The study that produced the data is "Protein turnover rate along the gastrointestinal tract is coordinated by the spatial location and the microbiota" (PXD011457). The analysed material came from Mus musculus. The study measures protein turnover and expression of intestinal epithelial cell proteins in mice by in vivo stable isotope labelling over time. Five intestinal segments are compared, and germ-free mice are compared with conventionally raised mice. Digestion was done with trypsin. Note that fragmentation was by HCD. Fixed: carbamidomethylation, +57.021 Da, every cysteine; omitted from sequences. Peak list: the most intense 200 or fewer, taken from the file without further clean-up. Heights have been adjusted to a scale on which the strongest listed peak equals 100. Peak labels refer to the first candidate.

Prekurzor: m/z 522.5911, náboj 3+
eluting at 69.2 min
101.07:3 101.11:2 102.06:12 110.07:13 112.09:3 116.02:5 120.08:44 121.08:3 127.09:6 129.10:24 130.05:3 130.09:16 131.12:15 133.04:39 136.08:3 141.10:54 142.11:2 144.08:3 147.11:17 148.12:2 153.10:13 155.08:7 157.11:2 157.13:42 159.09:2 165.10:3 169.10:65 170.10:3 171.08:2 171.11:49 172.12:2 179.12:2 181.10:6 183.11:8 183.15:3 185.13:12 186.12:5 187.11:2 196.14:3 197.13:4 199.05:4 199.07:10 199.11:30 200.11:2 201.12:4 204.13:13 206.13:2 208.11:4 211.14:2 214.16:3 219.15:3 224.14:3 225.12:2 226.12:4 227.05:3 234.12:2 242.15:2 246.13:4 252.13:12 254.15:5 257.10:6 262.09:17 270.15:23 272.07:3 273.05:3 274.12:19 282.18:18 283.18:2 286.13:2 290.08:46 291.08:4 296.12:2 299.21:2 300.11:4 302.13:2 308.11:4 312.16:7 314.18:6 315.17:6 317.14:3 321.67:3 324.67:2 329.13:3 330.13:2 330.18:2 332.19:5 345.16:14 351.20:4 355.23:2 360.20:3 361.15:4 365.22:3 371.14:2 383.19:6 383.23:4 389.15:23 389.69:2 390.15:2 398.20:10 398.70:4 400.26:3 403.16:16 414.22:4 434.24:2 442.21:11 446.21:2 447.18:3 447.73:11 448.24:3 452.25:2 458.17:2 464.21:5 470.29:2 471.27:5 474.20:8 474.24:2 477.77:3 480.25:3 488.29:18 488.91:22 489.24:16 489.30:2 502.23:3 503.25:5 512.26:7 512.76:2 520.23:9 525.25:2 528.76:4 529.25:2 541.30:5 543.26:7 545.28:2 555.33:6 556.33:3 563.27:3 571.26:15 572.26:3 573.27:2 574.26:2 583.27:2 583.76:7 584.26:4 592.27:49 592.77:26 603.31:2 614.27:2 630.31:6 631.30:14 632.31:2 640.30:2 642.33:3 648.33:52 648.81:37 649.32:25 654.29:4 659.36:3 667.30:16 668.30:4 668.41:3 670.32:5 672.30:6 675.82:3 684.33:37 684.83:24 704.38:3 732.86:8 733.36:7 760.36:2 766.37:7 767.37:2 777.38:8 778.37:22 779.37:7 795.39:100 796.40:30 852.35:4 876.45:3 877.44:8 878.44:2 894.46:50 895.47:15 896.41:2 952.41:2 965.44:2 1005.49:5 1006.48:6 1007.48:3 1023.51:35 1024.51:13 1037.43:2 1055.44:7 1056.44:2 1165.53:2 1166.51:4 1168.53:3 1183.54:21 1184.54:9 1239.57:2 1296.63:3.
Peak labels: y1 +K = 147.11; y2 +G = 204.13; y3 +Q = 332.19; y4 +R = 488.29; y5 +C = 648.33; y5^2 = 324.67; y6 +F = 795.39; y6^2 = 398.20; y7 +V = 894.46; y7^2 = 447.73; y8 +E = 1023.51; y8^2 = 512.26; y9 +C = 1183.54; y9^2 = 592.27; y10 +L = 1296.63; y10^2 = 648.81; y11^2 +A = 684.33; y12^2 +P = 732.86; y12^3 = 488.91; b2 +TP = 199.11; b3 +A = 270.15; b4 +L = 383.23; b5 +C = 543.26; b6 +E = 672.30; y1-18 = 129.10; y1-17 = 130.09; y2-18 = 186.12; y2-17 = 187.11; y3-18 = 314.18; y3-17 = 315.17; y4-18 = 470.29; y4-17 = 471.27; y5-17 = 631.30; y6-17 = 778.37; y6-17^2 = 389.69; y7-17 = 877.44; y8-18 = 1005.49; y8-17 = 1006.48; y8-18^2 = 503.25; y9-18 = 1165.53; y9-17 = 1166.51; y9-18^2 = 583.27; y9-17^2 = 583.76; y10-17^2 = 640.30; y11-17^2 = 675.82; b2-18 = 181.10; b3-18 = 252.13; b4-18 = 365.22; b5-18 = 525.25; b6-18 = 654.29; a2 = 171.11; a3 = 242.15; a4 = 355.23; internal PA-28 = 141.10; internal AL-28 = 157.13; internal PA = 169.10; internal AL = 185.13; internal LC-28 = 246.13; internal CE-28 = 262.09; internal CE-18 = 272.07; internal LC = 274.12; internal PAL = 282.18; internal CE = 290.08; internal FC = 308.11; internal CR = 317.14; internal ALC = 345.16; internal CEV-18 = 371.14; internal CEV = 389.15; internal LCE = 403.16; internal PALC = 442.21; internal FCR = 464.21; internal ALCE = 474.20; internal LCEV = 502.23; internal VFCR = 563.27; internal PALCE = 571.26; internal PALCEV = 670.32; immonium Q = 101.07; immonium K = 101.11; immonium E = 102.06; immonium R-17 = 112.09; immonium F = 120.08; immonium C(cam) = 133.04; immonium F+i = 121.08; internal PA-28+i = 142.11; y1+i = 148.12; internal PA+i = 170.10; a2+i = 172.12; b2+i = 200.11; internal PAL+i = 283.18; internal CE+i = 291.08; internal CEV+i = 390.15; y6^2+i = 398.70; y12^3+i = 489.24; y4+i = 489.30; y8^2+i = 512.76; internal PALCE+i = 572.26; y9-17^2+i = 584.26; y9^2+i = 592.77; y5-17+i = 632.31; y10^2+i = 649.32; y11^2+i = 684.83; y12^2+i = 733.36; y6-17+i = 779.37; y6+i = 796.40; y7+i = 895.47; y8-17+i = 1007.48; y8+i = 1024.51; y9+i = 1184.54
Proposed peptide: TPALCEVFCRQGK
P(correct): 0.99
Could also be: n/a
Modifications: only the fixed ones; Molecular formula: C66H108N20O20S2; Calculated mass: 1564.7490 Da; Mass error: +1.6 ppm; Protein: Glutathione hydrolase 1 proenzyme (Ggt1, Q60928); Measured neutral mass: 1564.751 Da